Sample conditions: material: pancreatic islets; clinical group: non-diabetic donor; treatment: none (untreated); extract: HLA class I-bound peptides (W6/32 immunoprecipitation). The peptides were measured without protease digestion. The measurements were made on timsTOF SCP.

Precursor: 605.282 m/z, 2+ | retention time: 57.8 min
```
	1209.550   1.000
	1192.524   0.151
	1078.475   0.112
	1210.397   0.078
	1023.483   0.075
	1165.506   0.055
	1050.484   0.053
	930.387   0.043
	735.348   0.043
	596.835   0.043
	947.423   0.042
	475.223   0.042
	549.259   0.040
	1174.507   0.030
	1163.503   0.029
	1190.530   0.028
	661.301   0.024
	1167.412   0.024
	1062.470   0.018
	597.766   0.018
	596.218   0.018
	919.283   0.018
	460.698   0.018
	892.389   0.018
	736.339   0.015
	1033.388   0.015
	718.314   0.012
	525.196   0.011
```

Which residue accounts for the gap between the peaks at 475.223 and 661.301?
The separation is 186.078, consistent with tryptophan (W) at residue mass 186.079.

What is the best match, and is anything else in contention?
* WPQHWPDML [0.99]

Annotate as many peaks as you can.
y4 475.223, b4 549.259, y5 661.301, b5-NH3 718.314, b5 735.348, b5 iso1 736.339, b7-NH3 930.387, b7 947.423, y8 1023.483, b8 1078.475, p 1209.550

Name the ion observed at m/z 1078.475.
The peak at m/z 1078.475 is assigned to b8, which represents the first 8 residues (WPQHWPDM), charge 1+.